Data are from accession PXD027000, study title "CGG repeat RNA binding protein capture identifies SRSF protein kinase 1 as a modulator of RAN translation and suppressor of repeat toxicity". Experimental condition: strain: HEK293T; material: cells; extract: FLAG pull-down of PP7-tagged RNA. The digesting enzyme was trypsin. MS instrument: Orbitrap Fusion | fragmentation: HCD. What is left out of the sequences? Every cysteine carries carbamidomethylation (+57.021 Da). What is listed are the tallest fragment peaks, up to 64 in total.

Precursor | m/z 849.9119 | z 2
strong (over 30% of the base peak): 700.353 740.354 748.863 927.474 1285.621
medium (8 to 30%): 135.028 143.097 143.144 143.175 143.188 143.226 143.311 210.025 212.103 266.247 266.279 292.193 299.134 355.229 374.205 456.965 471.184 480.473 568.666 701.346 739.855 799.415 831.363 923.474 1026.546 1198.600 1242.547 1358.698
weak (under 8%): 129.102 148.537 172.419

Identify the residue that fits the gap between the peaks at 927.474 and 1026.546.
A residue mass of 99.068, that of valine (V), matches the observed gap of 99.072.

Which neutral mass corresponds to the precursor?
1697.809 Da, from (m/z − 1.00728) × 2.

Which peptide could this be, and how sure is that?
  TTPNSGDVQVTEDAVR[Label:13C(6)15N(4)], probability 99%

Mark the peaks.
  212.103 internal PN
  299.134 internal PNS
  355.229 y3
  471.184 internal PNSGD
  700.353 y6
  739.855 y14-H2O++
  740.354 y14-NH3++
  748.863 y14++
  799.415 y7
  927.474 y8
  1026.546 y9
  1198.600 y11
  1285.621 y12